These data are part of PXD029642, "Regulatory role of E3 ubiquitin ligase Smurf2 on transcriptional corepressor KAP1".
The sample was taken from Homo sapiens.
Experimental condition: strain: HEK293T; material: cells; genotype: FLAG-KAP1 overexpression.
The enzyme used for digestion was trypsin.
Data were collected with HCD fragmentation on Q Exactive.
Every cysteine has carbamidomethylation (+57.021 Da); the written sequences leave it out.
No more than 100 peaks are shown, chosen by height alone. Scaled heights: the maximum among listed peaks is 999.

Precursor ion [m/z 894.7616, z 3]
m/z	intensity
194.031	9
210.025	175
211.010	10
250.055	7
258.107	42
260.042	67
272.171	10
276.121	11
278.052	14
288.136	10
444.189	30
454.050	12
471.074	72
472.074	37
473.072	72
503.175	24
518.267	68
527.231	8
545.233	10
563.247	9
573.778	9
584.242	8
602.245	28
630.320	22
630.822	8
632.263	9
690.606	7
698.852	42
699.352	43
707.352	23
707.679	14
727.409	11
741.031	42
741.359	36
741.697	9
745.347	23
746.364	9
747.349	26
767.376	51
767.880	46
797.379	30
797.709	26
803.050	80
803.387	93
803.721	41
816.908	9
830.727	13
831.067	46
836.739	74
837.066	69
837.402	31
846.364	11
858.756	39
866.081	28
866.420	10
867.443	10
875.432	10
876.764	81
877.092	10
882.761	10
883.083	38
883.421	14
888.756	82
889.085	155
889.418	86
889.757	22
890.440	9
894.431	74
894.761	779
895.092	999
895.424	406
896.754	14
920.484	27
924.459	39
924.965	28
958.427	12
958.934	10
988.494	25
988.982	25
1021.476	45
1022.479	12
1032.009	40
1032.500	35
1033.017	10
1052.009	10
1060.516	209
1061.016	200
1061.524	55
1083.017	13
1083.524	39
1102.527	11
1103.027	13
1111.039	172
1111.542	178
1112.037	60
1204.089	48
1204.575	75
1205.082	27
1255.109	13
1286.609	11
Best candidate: SSTWTGSQNTVHHIRDEIDTGANR
Reliability: 99%
Modifications: none
Formula: C110H172N38O41
Calculated monoisotopic mass: 2681.2542 Da
Error: +3.3 ppm
Matched intensity: 75%
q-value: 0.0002
Organism: Homo sapiens
Neutral mass: 2681.263 Da
Assignments:
895.092: precursor^3 M+1
894.761: precursor^3
895.424: precursor^3 M+2
1060.516: y(19)^2
1061.016: y(19)^2 M+1
1111.542: y(20)^2 M+1
1111.039: y(20)^2
889.085: precursor-NH3^3
803.387: y(21)^3 M+1
889.418: precursor-NH3^3 M+1
888.756: precursor-H2O^3
803.050: y(21)^3
836.739: y(22)^3
837.066: y(22)^3 M+1
518.267: y(5)
1112.037: y(20)^2 M+2
1061.524: y(19)^2 M+2
767.376: y(13)^2
1204.089: y(21)^2
767.880: y(13)^2 M+1
699.352: y(12)^2 M+1
698.852: y(12)^2
258.107: b(3)-H2O
803.721: y(21)^3 M+2
1032.009: y(18)^2
924.459: y(16)^2
837.402: y(22)^3 M+2
444.189: b(4)-H2O
924.965: y(16)^2 M+1
602.245: b(6)-H2O
988.494: y(17)^2
630.320: y(11)^2
889.757: precursor-NH3^3 M+2
1083.017: b(19)^2
1103.027: y(20)-NH3^2 M+1
276.121: b(3)
1102.527: y(20)-NH3^2
867.443: y(15)^2
875.432: y(8)
545.233: b(5)-H2O
288.136: int(TW)
1052.009: y(19)-NH3^2
573.778: y(10)^2
816.908: y(14)^2
563.247: b(5)
630.822: y(11)^2 M+1